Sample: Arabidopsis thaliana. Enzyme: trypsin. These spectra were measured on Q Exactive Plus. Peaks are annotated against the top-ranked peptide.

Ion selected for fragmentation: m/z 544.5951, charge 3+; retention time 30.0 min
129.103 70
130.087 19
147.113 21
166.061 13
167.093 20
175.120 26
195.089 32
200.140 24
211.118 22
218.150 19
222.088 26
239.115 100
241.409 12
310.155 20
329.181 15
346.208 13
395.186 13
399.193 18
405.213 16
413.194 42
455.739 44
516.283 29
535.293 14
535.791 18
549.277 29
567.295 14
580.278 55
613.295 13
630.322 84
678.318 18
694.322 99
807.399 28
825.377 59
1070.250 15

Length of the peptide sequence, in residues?
14 residues in total.

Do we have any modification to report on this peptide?
Yes, this peptide has oxidation on M11.

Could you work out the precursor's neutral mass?
Evaluating 3 × (m/z − 1.00728) gives 1630.763 Da.

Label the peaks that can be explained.
147.113: y(1), 218.150: y(2), 346.208: y(3), 580.278: y(5), 694.322: y(6), 807.399: y(7), 239.115: b(2), 310.155: b(3), 567.295: b(5), 825.377: b(7), 413.194: b(7)++, 129.103: y(1)-H2O, 130.087: y(1)-NH3, 200.140: y(2)-H2O, 329.181: y(3)-NH3, 516.283: y(5)-CH4SO, 630.322: y(6)-CH4SO, 549.277: b(5)-H2O, 678.318: b(6)-H2O, 211.118: a(2)

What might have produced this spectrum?
1) THAKEEEINSM[Oxidation]QAK | 99%